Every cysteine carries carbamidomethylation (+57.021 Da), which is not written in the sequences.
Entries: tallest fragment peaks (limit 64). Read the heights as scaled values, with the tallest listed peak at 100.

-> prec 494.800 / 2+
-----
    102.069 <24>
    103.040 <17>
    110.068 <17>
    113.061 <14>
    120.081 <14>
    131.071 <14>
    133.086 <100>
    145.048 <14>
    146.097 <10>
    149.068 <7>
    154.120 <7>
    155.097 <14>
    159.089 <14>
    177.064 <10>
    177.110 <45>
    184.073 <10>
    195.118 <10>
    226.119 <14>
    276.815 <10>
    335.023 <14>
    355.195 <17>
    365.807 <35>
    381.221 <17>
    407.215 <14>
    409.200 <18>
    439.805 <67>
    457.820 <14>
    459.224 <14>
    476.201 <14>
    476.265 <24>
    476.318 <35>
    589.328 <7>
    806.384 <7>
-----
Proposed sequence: unknown
Measured neutral mass: 987.585 Da

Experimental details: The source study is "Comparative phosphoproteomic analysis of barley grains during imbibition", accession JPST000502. Recorded for this sample: organism: Hordeum vulgare; strain: Golden Promise; material: embryo; extract: phosphopeptide enrichment (HAMMOC, titania). The enzyme used for digestion was trypsin. Run on TripleTOF 5600.